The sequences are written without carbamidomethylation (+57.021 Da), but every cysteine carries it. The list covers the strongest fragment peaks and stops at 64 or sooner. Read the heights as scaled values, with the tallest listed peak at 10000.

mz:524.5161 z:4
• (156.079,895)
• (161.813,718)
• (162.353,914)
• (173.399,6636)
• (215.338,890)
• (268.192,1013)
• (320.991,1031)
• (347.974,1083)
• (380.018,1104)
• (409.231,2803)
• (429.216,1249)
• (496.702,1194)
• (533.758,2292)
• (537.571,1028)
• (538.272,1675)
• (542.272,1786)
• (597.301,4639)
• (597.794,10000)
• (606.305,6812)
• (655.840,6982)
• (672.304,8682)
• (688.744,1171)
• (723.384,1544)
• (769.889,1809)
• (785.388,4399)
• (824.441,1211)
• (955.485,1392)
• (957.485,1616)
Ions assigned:
m/z 409.23: y3+
m/z 538.27: y4+
m/z 723.38: y6+
m/z 824.44: y7+
m/z 955.49: y8+
m/z 542.27: y9++
m/z 606.31: y10++
m/z 655.84: y11++
m/z 769.89: y13++
m/z 429.22: b4+
m/z 672.30: b6+
m/z 785.39: b7+
m/z 533.76: y9-NH3++
m/z 597.30: y10-H2O++
m/z 597.79: y10-NH3++
First choice: M(+15.99)PAIQDLVQQMTGKEPHR
Chance of being right: 99%
Mods: oxidation on M1; Theoretical neutral mass: 2094.0350 Da; Mass error: +0.1 ppm; Share of listed intensity explained: 75%; Bonds covered: 11 of 17; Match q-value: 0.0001; Taxon: Ferrimicrobium acidiphilum; Neutral mass: 2094.035 Da

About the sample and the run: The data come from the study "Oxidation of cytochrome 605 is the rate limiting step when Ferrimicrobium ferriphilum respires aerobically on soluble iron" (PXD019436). The analysed material came from Ferrimicrobium acidiphilum DSM 19497. Sample details: run type: fraction series; strain: DSM 19497; material: cells; fraction: basic reverse phase fraction 04. The proteins were cleaved with trypsin. Run on Orbitrap Fusion, fragmented with HCD.